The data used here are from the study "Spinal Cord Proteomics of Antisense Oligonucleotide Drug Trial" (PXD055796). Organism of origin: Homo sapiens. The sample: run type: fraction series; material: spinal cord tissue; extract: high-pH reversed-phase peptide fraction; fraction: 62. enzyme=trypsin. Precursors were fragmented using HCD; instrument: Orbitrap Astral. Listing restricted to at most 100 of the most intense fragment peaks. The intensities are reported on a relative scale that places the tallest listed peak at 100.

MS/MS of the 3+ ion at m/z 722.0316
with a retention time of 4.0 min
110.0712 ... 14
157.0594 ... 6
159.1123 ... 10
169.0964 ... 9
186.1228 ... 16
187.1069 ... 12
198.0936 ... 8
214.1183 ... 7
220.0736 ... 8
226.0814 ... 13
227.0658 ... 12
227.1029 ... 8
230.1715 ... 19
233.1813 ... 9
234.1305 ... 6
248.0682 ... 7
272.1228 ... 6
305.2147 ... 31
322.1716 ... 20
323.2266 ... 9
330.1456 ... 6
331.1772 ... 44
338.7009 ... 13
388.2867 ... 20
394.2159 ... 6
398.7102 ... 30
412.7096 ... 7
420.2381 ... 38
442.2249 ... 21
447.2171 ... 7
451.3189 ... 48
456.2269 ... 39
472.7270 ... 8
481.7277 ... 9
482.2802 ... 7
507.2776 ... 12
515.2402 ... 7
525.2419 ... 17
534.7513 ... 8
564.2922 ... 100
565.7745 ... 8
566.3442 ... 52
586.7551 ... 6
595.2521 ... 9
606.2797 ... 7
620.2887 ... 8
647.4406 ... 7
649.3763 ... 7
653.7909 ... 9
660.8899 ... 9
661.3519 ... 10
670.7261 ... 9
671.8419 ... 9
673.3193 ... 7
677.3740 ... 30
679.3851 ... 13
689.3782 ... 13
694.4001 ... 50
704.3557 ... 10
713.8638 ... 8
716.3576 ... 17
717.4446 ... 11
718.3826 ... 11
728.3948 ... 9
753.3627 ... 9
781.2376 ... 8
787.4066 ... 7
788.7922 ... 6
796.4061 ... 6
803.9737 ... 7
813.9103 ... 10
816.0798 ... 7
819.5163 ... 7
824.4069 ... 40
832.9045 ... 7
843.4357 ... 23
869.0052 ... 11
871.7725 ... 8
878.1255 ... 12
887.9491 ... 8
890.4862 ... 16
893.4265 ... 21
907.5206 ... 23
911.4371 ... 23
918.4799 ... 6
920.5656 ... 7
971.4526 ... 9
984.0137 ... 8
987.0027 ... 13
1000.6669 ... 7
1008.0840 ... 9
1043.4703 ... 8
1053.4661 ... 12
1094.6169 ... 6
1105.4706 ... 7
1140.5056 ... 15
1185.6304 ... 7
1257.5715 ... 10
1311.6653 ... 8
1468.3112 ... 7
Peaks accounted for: 305.21 = intact tag; 338.70 = y3-H2O 2+; 420.24 = b1; 451.32 = y1; 507.28 = b2; 564.29 = b3; 566.34 = y2; 661.35 = b4; 677.37 = y3-NH3; 694.40 = y3; 716.36 = parent-NH3 3+; 824.41 = b5; 890.49 = y5-NH3; 893.43 = b6-H2O; 907.52 = y5; 911.44 = b6; 1053.47 = b7-H2O; 1140.51 = b8-H2O; 1257.57 = b9
Proposed peptide: (tmtpro)-DSGPYSC(cam)SVNVQDK(tmtpro)
Posterior probability: 99%
Close rivals: nothing close
Mods: a TMTpro tag on the N-terminus, carbamidomethylation on C7 and a TMTpro tag on K14; Formula: C79[13C]14H148N20[15N]4O32S; Monoisotopic mass: 2163.0763 Da; Precursor mass error: -1.6 ppm; Bonds covered: 10 of 13; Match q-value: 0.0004; Neutral mass: 2163.073 Da; Stretches of unproven order: C7-V9, N10-V11